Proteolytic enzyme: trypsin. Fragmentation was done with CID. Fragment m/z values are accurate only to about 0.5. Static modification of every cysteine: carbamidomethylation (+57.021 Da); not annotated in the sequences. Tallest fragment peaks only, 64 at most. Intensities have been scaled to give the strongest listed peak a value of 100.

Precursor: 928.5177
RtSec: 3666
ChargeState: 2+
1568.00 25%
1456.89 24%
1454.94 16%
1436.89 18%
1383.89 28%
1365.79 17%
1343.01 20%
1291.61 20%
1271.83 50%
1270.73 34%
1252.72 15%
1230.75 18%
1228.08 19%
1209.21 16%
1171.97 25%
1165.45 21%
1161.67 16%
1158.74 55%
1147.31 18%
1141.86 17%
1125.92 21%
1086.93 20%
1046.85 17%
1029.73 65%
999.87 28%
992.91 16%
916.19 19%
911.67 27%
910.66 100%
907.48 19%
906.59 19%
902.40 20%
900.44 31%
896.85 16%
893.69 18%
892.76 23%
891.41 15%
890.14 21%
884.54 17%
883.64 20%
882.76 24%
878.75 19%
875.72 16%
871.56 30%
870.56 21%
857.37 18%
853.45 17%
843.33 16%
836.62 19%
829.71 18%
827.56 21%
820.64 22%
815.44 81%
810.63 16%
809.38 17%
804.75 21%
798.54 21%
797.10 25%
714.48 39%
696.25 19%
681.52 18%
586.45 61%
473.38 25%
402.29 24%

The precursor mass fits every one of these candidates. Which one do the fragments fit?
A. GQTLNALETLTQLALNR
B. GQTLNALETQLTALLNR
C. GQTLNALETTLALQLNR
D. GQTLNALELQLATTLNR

Candidate A: GQTLNALETLTQLALNR. A count of matched b and y ions gives 16 for A, 12 for B, 11 for C and 12 for D.

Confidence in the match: firm
Annotated peaks: 402.29 y3; 473.38 y4; 586.45 y5; 681.52 b7-NH3; 714.48 y6; 798.54 y7-NH3; 815.44 y7; 827.56 b8; 900.44 y16²⁺; 910.66 y8-H2O or b9-H2O; 1029.73 y9; 1158.74 y10; 1252.72 b12-H2O; 1270.73 b12; 1271.83 y11; 1365.79 b13-H2O; 1383.89 b13; 1436.89 b14-H2O; 1454.94 b14; 1456.89 y13; 1568.00 b15